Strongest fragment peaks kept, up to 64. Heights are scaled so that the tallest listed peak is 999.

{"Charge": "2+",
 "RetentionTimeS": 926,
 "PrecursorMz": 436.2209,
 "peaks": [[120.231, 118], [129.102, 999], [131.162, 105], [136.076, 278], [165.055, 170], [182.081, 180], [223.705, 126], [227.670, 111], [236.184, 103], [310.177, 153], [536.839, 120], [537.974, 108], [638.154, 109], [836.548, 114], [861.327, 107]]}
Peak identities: 136.076 [immonium Y]; 182.081 [y1]; 310.177 [y2]
Putative peptide: KC[Carbamidomethyl]SSVKY, 70%
Precursor neutral mass: 870.427 Da

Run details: The sample was digested using Asp-N. Acquired on Orbitrap Exploris 480 with HCD.